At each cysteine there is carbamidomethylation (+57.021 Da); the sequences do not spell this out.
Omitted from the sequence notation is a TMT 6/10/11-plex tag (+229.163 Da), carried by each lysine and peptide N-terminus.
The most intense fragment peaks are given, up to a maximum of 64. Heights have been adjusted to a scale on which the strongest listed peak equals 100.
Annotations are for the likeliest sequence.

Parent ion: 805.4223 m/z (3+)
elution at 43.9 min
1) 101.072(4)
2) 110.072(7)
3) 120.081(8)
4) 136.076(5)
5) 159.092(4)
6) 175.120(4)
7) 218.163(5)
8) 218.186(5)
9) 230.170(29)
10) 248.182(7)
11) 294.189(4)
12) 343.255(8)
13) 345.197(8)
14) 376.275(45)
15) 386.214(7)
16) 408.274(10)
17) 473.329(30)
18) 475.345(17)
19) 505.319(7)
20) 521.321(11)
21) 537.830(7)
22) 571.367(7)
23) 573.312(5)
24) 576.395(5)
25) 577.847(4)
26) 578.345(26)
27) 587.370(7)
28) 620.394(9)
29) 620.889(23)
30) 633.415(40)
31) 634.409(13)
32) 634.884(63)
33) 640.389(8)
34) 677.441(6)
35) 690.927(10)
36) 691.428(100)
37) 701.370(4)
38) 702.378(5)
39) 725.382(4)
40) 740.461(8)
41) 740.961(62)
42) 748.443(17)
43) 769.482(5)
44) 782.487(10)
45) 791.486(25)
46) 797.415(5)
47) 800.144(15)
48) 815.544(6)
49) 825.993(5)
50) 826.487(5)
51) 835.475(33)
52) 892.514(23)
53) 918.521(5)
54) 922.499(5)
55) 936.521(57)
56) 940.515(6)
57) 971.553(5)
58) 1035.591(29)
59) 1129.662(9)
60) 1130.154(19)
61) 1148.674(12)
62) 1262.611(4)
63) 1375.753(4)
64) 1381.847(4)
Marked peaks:
m/z 175.12: y1
m/z 386.21: y4
m/z 1262.61: y12
m/z 343.26: b1
m/z 640.39: b4
m/z 940.52: b6
m/z 922.50: b6-H2O
m/z 110.07: H immonium
m/z 159.09: W immonium
m/z 230.17: intact tag
Call: LPAEWNVLGTDHTLHDGGPR, probability 0.90
Chemical formula: C104[13C]4H165N30[15N]O32
Calculated mass: 2413.2341 Da
Error: +4.5 ppm
Explained intensity: 9%
Backbone bonds with an ion: 6 of 19
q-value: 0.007
Protein: A-kinase anchor protein 13 (Akap13, F1M3G7)
Taxon: Rattus norvegicus
Precursor neutral mass: 2413.245 Da
Residues the ladder does not order: P2-E4, W5-N6, V7-L8, G9-D16, G17-P19

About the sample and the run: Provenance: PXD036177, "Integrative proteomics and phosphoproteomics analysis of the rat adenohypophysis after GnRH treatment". The sample comes from Rattus norvegicus. The sample: material: adenohypophysis; multiplexed conditions: negative control and GnRH (gonadorelin) treated. The enzyme used for digestion was trypsin. The spectra come from Q Exactive HF, and fragmentation was by HCD.